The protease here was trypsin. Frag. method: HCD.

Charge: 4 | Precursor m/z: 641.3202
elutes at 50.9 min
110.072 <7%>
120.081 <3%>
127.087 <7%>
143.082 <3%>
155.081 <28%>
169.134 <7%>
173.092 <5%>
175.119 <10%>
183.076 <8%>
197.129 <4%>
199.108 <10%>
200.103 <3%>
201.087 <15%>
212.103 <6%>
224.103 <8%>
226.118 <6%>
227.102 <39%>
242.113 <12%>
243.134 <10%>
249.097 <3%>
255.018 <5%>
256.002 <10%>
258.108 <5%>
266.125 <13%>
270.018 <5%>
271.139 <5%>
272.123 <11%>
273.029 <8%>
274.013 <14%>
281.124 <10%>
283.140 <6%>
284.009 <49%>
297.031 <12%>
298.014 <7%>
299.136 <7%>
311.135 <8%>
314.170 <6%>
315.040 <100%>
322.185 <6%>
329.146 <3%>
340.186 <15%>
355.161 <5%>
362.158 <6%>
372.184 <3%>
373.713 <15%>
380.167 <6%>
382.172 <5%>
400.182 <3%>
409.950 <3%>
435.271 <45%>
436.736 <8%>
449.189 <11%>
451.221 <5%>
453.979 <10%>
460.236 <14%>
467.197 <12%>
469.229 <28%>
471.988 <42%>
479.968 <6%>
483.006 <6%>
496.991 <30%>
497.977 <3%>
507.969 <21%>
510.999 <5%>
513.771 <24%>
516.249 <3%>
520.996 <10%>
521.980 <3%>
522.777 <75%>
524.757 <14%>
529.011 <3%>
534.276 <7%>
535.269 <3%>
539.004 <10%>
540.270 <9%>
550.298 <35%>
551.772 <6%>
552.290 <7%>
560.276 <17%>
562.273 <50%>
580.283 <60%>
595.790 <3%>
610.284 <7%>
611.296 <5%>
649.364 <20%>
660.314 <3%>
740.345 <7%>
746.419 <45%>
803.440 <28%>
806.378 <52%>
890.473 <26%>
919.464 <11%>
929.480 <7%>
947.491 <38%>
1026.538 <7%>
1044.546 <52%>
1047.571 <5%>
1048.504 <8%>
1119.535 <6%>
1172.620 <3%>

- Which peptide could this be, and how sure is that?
  HQNSLPELEAAEAGAPGSGPVDLFR, probability 99%

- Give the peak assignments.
  imm. H (110.072), imm. F (120.081), int(PG-28) (127.087), int(AA) (143.082), int(PG) (155.081), int(PV-28) (169.134), int(EA-28) (173.092), y1 (175.119), int(EA-18) (183.076), int(PV) (197.129), int(PE-28) (199.108), int(AGA) (200.103), int(EA) (201.087), int(PGS-18) (224.103), int(GAP) (226.118), int(PE) (227.102), int(PGS) (242.113), int(EL) (243.134), b2-17 (249.097), int(EAG) (258.108), b2 (266.125), int(EAA) (272.123), int(GAPG) (283.140), int(PGSG) (299.136), int(LEA) (314.170), y2 (322.185), int(AEAG) (329.146), int(LPE) (340.186), b3-18 (362.158), y6^2 (373.713), b3 (380.167), y3 (435.271), y8-18^2 (436.736), b4-18 (449.189), b8^2 (460.236), b4 (467.197), int(PELE) (469.229), y10-18^2 (513.771), y10^2 (522.777), b9^2 (524.757), int(PELEA) (540.270), y4 (550.298), a5 (552.290), b10^2 (560.276), b5-18 (562.273), b5 (580.283), b11^2 (595.790), y5 (649.364), b12^2 (660.314), y6 (746.419), y7 (803.440), b7 (806.378), y8 (890.473), b8 (919.464), y9-18 (929.480), y9 (947.491), y10-18 (1026.538), y10 (1044.546), b9 (1048.504), b10 (1119.535)